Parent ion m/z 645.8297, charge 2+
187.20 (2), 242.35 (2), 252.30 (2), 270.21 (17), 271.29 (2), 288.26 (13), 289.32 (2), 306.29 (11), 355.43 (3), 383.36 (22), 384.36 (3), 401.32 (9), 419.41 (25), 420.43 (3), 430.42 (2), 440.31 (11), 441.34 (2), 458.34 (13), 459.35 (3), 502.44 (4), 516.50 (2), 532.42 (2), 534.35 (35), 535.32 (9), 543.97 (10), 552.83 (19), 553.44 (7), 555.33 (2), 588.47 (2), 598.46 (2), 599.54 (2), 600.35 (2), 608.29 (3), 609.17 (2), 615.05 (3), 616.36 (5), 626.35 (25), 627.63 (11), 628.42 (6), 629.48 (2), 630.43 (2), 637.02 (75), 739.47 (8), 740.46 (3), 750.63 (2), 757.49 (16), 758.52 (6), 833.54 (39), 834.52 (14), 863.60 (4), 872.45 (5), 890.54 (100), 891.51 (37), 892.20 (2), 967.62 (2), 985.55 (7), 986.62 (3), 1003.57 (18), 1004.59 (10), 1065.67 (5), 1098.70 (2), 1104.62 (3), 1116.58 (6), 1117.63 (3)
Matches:
  DATLGWIDIMR - confident
Molecular formula: C57H91N15O17S
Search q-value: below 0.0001
Residues the ladder does not order: D1-A2, W6-I7
Peak assignments:
187.20 2 b2
242.35 2 n/a
252.30 2 n/a
270.21 17 b3-H2O
271.29 2 n/a
288.26 13 b3
289.32 2 n/a
306.29 11 y2
355.43 3 n/a
383.36 22 b4-H2O
384.36 3 b4-H2O+i
401.32 9 b4
419.41 25 y3
420.43 3 y3+i
430.42 2 n/a
440.31 11 b5-H2O
441.34 2 n/a
458.34 13 b5
459.35 3 b5+i
502.44 4 y8(2+)
516.50 2 n/a
532.42 2 n/a
534.35 35 y4
535.32 9 y4+i
543.97 10 y9-H2O(2+)
552.83 19 y9(2+)
553.44 7 n/a
555.33 2 n/a
588.47 2 n/a
598.46 2 n/a
599.54 2 n/a
600.35 2 n/a
608.29 3 n/a
609.17 2 n/a
615.05 3 n/a
616.36 5 a6
626.35 25 b6-H2O
627.63 11 n/a
628.42 6 n/a
629.48 2 n/a
630.43 2 n/a
637.02 75 prec-H2O(2+)
739.47 8 b7-H2O
740.46 3 b7-H2O+i
750.63 2 n/a
757.49 16 b7
758.52 6 b7+i
833.54 39 y6
834.52 14 y6+i
863.60 4 n/a
872.45 5 n/a
890.54 100 y7
891.51 37 y7+i
892.20 2 n/a
967.62 2 b9-H2O
985.55 7 n/a
986.62 3 n/a
1003.57 18 y8
1004.59 10 y8+i
1065.67 5 n/a
1098.70 2 b10-H2O
1104.62 3 y9
1116.58 6 b10
1117.63 3 b10+i

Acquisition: The study's record names Bathymodiolus thermophilus and Bathymodiolus azoricus. The sample: material: gill tissue. Digestion was done with trypsin. Fragments were measured at unit resolution, so match them within 0.5 m/z.